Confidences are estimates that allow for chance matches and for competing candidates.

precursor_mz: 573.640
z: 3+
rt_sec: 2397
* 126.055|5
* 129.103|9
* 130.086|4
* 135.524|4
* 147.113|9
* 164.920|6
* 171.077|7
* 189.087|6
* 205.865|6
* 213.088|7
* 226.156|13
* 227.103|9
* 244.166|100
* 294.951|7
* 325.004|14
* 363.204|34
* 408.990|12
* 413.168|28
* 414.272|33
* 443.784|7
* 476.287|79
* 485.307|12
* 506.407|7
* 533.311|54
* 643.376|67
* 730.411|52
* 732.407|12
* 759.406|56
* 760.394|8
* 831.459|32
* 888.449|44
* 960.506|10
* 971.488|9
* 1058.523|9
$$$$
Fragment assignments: 147.113: y1; 244.166: y2; 414.272: y4; 485.307: y5; 643.376: y7; 730.411: y8; 831.459: y9; 960.506: y10; 363.204: b4; 476.287: b5; 533.311: b6; 759.406: b8; 888.449: b9; 129.103: y1-H2O; 130.086: y1-NH3; 226.156: y2-H2O; 971.488: b10-H2O; 1058.523: b11-H2O; 171.077: internal TS-H2O; 189.087: internal TS; 227.103: internal PE; 413.168: internal GPEE
Top candidate: PPPALGPEETSASAGLPK - 99%
PTMs: none
Calculated monoisotopic mass: 1717.8887 Da
Explained intensity: 88%
Backbone bonds with an ion: 11 of 17
Protein's organism: Homo sapiens
Precursor neutral mass: 1717.898 Da
Order not fixed by the main ion series: P1-A4, P7-E8, A12-S13, G15-L16

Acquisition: The biological source of the sample is Homo sapiens. Peptides were produced with trypsin as the protease. Fragmentation: HCD.